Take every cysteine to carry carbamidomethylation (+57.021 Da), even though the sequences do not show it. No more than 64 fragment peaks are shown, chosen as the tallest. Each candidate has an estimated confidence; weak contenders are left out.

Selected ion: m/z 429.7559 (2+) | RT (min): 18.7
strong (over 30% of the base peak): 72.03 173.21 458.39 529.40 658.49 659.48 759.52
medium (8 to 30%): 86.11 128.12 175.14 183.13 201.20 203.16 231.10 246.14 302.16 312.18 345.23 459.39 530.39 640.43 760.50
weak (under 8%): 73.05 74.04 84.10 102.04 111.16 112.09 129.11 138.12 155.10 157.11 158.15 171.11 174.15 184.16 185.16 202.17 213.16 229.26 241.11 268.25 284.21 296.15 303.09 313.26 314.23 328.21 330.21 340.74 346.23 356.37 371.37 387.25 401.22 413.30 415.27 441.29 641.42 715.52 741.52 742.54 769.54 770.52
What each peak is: [(86.11, "Imm-L/I"), (158.15, "y(1)-NH3+"), (173.21, "a(2)+"), (175.14, "y(1)+"), (183.13, "b(2)-H2O+"), (201.20, "b(2)+"), (229.26, "y(2)-NH3+"), (246.14, "y(2)+"), (302.16, "a(3)+"), (312.18, "b(3)-H2O+"), (328.21, "y(3)-NH3+"), (330.21, "b(3)+"), (345.23, "y(3)+"), (401.22, "b(4)+"), (441.29, "y(4)-NH3+"), (458.39, "y(4)+"), (459.39, "y(4)+ isotope"), (529.40, "y(5)+"), (530.39, "y(5)+ isotope"), (640.43, "y(6)-H2O+"), (658.49, "y(6)+"), (659.48, "y(6)+ isotope"), (741.52, "y(7)-H2O+"), (759.52, "y(7)+"), (760.50, "y(7)+ isotope")]
Top candidate: VTEAIVAR - secure, 99%
PTMs: none
Monoisotopic mass: 857.4971 Da
Matched intensity: 70%
Bonds covered: 7 of 7
Source protein: Ubiquitin-like domain-containing protein (TGME49_278780, S8ESJ2)
Residues: 106-113
Protein's organism: Toxoplasma gondii
Neutral mass: 857.497 Da

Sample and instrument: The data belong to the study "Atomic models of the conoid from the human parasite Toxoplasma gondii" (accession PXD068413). The sample analysed here came from Toxoplasma gondii. The protease here was trypsin. Spectrometer: Orbitrap Eclipse. MS2 resolution: low (0.5 m/z tolerance).